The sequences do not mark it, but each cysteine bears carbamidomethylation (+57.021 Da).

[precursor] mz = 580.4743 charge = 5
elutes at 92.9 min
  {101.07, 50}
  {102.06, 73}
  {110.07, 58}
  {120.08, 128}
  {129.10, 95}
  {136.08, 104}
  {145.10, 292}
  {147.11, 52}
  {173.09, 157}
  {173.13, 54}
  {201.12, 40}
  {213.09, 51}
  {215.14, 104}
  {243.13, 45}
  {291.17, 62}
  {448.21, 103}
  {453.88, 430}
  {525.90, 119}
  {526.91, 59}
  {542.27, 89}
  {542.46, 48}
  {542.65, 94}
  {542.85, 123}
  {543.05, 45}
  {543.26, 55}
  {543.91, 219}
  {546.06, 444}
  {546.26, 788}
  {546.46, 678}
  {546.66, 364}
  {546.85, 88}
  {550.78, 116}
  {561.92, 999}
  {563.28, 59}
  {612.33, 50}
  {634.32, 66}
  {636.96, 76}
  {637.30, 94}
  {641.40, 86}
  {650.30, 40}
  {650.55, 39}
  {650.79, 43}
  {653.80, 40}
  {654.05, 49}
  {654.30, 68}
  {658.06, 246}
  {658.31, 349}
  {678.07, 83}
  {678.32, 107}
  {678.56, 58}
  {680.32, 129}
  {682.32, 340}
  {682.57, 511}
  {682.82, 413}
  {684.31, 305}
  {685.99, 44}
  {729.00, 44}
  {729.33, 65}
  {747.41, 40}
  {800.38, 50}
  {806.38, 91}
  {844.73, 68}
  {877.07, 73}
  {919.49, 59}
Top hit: TAPPDAPNREEVFDERAANFENHSGK, probability 90%
Chemical formula: C123H184N38O44
Calculated monoisotopic mass: 2897.3329 Da
Share of listed intensity explained: 42%
Bond coverage: 8 of 25
Source protein: Vinculin (VCL, P18206)
Residues: 614-639
Assigned peaks:
mz,ion
102.06,Imm-E
110.07,Imm-H
120.08,Imm-F
129.10,y1-H2O
145.10,a2
147.11,y1
173.09,b2
291.17,y3
453.88,y12(3+)
542.27,y5
546.06,y24(5+)
546.26,y24(5+) isotope
546.46,y24(5+) 2nd isotope
546.66,y24(5+) 3rd isotope
680.32,y12(2+)
729.33,y13-NH3(2+)
800.38,y7-H2O
806.38,y21(3+)
844.73,y22(3+)
877.07,y23(3+)

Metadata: The material is from Homo sapiens. The sample: material: colorectal tissue, microdissected cells (FFPE); clinical group: adenoma. The fragments were produced by HCD.